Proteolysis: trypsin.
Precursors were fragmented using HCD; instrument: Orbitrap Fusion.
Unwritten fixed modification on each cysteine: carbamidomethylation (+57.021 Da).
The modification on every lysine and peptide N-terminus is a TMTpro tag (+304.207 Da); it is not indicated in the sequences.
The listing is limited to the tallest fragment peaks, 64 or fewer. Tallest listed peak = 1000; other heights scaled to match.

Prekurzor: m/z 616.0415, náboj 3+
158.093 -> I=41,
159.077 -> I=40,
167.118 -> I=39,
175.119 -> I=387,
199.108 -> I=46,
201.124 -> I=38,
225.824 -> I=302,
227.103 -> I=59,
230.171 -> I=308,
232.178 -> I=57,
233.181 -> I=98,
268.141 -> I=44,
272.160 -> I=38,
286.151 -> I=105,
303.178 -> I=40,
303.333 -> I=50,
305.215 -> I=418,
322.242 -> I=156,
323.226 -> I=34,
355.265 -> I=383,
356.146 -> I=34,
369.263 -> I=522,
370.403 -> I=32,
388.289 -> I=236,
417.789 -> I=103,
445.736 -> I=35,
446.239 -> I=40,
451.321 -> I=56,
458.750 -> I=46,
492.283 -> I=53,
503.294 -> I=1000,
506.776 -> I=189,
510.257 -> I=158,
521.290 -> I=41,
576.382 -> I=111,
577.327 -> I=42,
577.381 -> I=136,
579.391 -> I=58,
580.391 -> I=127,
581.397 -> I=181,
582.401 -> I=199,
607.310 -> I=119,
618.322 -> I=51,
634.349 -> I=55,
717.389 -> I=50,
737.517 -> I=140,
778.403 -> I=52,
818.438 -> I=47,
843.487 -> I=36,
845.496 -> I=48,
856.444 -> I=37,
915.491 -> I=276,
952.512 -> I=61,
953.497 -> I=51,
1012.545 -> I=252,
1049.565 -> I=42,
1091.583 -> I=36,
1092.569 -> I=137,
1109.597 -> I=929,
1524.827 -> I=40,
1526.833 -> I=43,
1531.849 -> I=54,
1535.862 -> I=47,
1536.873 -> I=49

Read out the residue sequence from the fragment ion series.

Neutral mass 1845.103 Da (precursor m/z 616.0415, 3+).

In the y series, reading runs from the C-terminus and begins at water plus a proton (19.018):
y1 175.119: +156.101 = R
y2 303.178: +128.059 = Q
y4 503.294: +200.116 = maybe L/I + S, or T + V; order not shown
y5 618.322: +115.028 = D
y6 717.389: +99.067 = V
y7 818.438: +101.049 = T
y8 915.491: +97.053 = P
y9 1012.545: +97.054 = P
y10 1109.597: +97.052 = P
The last y ion falls 736.51 short of MH+, which corresponds to K(+304.21) with the terminal +304.21

These steps get as far as KPPPTVD<200.116>QR, leaving the gaps open.

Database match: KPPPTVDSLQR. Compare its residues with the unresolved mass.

200.116 Da is SL, whose residues add up to 200.116.
Total: 1845.097 Da calculated, 1845.103 Da from the precursor.

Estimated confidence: near certain
Peak identities:
- 158.093: y1-NH3
- 175.119: y1
- 199.108: internal-PT
- 201.124: internal-TV
- 286.151: y2-NH3
- 303.178: y2
- 305.215: cleaved tag
- 369.263: b1^2
- 417.789: b2^2
- 492.283: internal-PPPTV
- 503.294: y4
- 506.776: y9^2
- 510.257: internal-PPTVD
- 607.310: internal-PPPTVD
- 618.322: y5
- 717.389: y6
- 737.517: b1
- 818.438: y7
- 915.491: y8
- 1012.545: y9
- 1091.583: y10-H2O
- 1092.569: y10-NH3
- 1109.597: y10